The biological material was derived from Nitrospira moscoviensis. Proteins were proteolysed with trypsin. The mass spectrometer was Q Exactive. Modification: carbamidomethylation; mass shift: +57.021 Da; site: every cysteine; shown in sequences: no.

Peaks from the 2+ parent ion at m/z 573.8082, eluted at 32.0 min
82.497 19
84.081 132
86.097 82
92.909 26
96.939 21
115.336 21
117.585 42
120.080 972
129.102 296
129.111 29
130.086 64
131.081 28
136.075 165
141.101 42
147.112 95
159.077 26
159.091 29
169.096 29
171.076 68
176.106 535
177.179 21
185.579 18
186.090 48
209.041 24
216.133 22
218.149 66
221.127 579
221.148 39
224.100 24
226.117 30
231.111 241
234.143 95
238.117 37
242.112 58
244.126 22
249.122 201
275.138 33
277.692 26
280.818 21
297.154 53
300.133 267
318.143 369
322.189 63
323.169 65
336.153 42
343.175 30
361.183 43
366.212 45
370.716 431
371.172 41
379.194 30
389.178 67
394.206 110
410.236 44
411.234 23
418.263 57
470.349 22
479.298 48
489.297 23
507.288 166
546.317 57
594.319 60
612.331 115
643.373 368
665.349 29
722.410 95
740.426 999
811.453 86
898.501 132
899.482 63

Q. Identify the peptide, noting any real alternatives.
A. FTSAPPGAALSK, near certain

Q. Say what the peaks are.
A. {"147.112": "y1", "234.143": "y2", "418.263": "y4", "489.297": "y5", "546.317": "y6", "643.373": "y7", "322.189": "y7^2", "740.426": "y8", "370.716": "y8^2", "898.501": "y10", "249.122": "b2", "336.153": "b3", "129.102": "y1-H2O", "130.086": "y1-NH3", "216.133": "y2-H2O", "722.410": "y8-H2O", "231.111": "b2-H2O", "318.143": "b3-H2O", "389.178": "b4-H2O", "221.127": "a2", "131.081": "int(SA-CO)", "141.101": "int(AP-CO)", "159.077": "int(SA)", "169.096": "int(AP)", "226.117": "int(PGA)", "297.154": "int(PGAA)", "323.169": "int(APPG)", "394.206": "int(PPGAA)", "410.236": "int(PGAAL)", "507.288": "int(PPGAAL)", "84.081": "imm K-NH3", "86.097": "imm L/I", "120.080": "imm F"}

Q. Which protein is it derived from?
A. Uncharacterized protein (NITMOv2_4127, A0A0K2GI30), residues 36 to 47.

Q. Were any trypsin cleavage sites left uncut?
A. None present.

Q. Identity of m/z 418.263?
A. At m/z 418.263: y4, corresponding to the last 4 residues (ALSK), charge 1+.